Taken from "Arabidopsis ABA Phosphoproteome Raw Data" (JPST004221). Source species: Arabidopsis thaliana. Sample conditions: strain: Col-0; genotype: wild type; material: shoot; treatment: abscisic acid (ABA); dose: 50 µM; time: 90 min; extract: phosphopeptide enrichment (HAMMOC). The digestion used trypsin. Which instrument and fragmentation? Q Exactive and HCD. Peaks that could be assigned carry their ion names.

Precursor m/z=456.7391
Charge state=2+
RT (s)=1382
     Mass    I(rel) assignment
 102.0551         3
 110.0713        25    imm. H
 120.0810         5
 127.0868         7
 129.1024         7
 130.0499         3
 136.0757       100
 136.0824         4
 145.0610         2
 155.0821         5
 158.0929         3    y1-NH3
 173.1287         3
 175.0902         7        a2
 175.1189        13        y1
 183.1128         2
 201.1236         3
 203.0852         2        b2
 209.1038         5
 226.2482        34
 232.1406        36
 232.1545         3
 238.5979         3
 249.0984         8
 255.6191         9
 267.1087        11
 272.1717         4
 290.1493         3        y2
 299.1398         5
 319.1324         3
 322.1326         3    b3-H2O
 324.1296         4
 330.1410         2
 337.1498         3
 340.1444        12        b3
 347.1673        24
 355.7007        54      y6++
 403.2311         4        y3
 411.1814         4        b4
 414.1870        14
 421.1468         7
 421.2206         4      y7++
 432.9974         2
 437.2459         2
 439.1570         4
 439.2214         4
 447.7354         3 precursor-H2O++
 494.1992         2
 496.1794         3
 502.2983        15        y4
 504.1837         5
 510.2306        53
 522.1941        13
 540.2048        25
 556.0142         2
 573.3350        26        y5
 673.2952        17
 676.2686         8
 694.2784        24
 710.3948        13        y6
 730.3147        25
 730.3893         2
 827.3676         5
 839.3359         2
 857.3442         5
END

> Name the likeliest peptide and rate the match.
AMHAVIDR
Conf.: very strong, 99%